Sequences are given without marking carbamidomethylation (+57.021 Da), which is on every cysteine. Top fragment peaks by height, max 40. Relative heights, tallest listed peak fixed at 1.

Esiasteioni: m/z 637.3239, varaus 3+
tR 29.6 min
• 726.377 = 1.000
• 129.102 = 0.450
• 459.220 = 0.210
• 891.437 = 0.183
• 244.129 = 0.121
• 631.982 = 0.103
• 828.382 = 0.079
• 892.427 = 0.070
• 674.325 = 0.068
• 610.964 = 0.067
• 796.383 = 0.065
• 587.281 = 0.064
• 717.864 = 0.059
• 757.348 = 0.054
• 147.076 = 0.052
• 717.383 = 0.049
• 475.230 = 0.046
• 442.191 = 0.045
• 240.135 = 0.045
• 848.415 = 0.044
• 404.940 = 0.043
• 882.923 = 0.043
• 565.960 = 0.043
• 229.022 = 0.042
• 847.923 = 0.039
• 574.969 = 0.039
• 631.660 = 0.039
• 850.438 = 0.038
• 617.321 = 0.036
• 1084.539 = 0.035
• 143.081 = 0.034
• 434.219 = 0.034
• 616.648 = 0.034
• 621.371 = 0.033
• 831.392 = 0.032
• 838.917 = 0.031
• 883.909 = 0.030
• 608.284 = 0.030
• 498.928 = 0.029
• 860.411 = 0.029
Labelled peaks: y5 at 621.37, y7 at 850.44, y9 at 1084.54, y12^2+ at 726.38, y14^2+ at 847.92, y15^2+ at 891.44, b4 at 459.22, y12-18^2+ at 717.38, y12-17^2+ at 717.86, y14-18^2+ at 838.92, y15-17^2+ at 882.92, b4-17 at 442.19
Sequence: KSQDPRNPHNDRFVLS (prob. 0.90)
Calculated monoisotopic mass: 1908.9555 Da
Error: -2.9 ppm
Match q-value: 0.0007
From protein: Transketolase (TKT, P29401)
Position in protein: 59-74
Precursor neutral mass: 1908.950 Da
Residues whose order the peaks leave open: Q3-D4, P5-N7, P8-H9, N10-D11, R12-S16

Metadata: Sample origin: Homo sapiens. Experimental condition: material: frontal cortex; clinical group: Alzheimer's disease. Digestion enzyme: Lys-N. Run on Orbitrap Eclipse, fragmented with HCD.